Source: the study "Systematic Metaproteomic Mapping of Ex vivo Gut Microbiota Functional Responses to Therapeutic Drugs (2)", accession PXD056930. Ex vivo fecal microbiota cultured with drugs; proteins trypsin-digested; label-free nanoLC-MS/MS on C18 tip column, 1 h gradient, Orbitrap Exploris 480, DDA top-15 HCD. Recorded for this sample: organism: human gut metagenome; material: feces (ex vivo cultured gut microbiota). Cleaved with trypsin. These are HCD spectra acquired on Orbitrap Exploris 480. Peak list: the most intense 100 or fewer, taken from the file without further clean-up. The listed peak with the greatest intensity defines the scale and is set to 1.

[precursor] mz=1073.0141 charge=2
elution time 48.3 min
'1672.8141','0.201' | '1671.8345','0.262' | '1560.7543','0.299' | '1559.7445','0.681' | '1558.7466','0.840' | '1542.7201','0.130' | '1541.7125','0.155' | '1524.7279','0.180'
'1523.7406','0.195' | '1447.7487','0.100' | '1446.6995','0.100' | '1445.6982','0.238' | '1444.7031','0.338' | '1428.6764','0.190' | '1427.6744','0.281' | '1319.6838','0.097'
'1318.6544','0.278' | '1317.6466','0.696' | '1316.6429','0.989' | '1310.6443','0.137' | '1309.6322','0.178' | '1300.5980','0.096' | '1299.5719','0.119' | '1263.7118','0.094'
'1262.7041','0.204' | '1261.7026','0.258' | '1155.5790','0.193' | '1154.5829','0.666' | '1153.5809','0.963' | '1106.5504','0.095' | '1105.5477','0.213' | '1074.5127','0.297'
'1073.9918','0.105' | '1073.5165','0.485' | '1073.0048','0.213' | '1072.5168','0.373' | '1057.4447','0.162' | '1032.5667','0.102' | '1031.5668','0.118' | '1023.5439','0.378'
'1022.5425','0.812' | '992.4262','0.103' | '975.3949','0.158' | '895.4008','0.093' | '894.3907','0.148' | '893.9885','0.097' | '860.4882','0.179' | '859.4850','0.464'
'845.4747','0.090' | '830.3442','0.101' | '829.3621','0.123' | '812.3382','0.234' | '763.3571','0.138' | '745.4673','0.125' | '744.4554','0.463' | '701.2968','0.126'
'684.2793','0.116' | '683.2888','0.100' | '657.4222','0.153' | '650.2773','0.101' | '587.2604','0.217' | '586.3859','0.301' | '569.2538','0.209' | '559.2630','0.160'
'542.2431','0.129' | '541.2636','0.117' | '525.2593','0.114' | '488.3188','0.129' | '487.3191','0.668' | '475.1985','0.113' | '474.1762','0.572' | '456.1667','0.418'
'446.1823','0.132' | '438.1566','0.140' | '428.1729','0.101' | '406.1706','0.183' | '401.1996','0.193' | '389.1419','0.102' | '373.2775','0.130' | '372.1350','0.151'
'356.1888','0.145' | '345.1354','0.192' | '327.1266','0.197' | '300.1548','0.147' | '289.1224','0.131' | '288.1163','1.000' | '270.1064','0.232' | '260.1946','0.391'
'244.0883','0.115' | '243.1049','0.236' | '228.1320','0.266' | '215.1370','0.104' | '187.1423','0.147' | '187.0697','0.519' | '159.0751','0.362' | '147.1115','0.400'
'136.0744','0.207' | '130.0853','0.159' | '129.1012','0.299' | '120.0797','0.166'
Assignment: GETGEINQYMYDSAVNIIK
Probability correct: 99%
Mods: none; Formula: C93H145N23O33S; Theoretical neutral mass: 2144.0096 Da; Matched intensity: 76%; Bond coverage: 17 of 18; Observed mass: 2144.014 Da; Order taken from the database: G1-E2
Fragment matches: y1-H2O at 129.1012; y1-NH3 at 130.0853; immonium Y at 136.0744; y1 at 147.1115; a2 at 159.0751; b2 at 187.0697; internal IN at 228.1320; internal NQ at 243.1049; y2 at 260.1946; b3-H2O at 270.1064; b3 at 288.1163; b3 13C at 289.1224; internal GEI at 300.1548; b4-H2O at 327.1266; b4 at 345.1354; internal INQ at 356.1888; y3 at 373.2775; internal TGEI at 401.1996; internal NQY at 406.1706; a5 at 446.1823; b5-H2O at 456.1667; b5 at 474.1762; y4 at 487.3191; y4 13C at 488.3188; a6 at 559.2630; b6-H2O at 569.2538; y5 at 586.3859; b6 at 587.2604; y6 at 657.4222; b7-H2O at 683.2888; b7-NH3 at 684.2793; b7 at 701.2968; y7 at 744.4554; b8-NH3 at 812.3382; b8 at 829.3621; y8 at 859.4850; y8 13C at 860.4882; b9-NH3 at 975.3949; b9 at 992.4262; y9 at 1022.5425; y9 13C at 1023.5439; prec^2 at 1073.0048; y10 at 1153.5809; y10 13C at 1154.5829; y10 13C2 at 1155.5790; y11 at 1316.6429; y11 13C at 1317.6466; y11 13C2 at 1318.6544; y12-NH3 at 1427.6744; y12-NH3 13C at 1428.6764; y12 at 1444.7031; y12 13C at 1445.6982; y12 13C2 at 1446.6995; y13-NH3 at 1541.7125; y13-NH3 13C at 1542.7201; y13 at 1558.7466; y13 13C at 1559.7445; y13 13C2 at 1560.7543; y14 at 1671.8345